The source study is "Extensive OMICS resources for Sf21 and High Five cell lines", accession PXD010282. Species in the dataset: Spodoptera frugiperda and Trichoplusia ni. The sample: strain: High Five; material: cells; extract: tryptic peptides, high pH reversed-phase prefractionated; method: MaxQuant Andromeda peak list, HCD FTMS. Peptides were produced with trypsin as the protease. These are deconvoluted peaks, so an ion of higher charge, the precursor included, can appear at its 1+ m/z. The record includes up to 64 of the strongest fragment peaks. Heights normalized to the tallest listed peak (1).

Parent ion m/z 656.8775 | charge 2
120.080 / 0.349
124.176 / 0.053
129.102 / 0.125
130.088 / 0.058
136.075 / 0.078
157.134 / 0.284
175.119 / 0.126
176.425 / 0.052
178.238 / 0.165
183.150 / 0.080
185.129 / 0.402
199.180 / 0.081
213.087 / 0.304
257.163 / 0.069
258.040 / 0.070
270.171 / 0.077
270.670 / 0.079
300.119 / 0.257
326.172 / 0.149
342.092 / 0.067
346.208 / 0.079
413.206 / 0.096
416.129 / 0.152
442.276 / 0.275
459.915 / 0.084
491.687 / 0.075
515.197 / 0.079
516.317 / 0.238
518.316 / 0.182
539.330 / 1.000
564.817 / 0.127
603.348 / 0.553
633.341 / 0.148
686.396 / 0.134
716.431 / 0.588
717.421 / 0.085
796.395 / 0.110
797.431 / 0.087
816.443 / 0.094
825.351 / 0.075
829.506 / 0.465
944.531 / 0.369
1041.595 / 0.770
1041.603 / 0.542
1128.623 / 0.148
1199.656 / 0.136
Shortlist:
#1 LASPDILSGLAQK (confidence 99%)
Modified residues: none
Molecular formula: C58H101N15O19
Monoisotopic mass: 1311.7398 Da
Explained intensity: 55%
Bond coverage: 9 of 12
Source protein: Protein diaphanous isoform X1 (LOC113502281, A0A7E5WFW2)
Precursor neutral mass: 1311.740 Da
Labelled peaks:
1041.595 → y(10)
716.431 → y(7)
603.348 → y(6)
829.506 → y(8)
185.129 → b(2)
944.531 → y(9)
213.087 → int(PD)
157.134 → a(2)
300.119 → int(SPD)
516.317 → y(5)
326.172 → int(PDI)
1128.623 → y(11)
1199.656 → y(12)
564.817 → y(11)^2
129.102 → y(1)-18
413.206 → int(SPDI)
797.431 → b(8)
346.208 → y(3)
257.163 → y(2)-18
130.088 → y(1)-17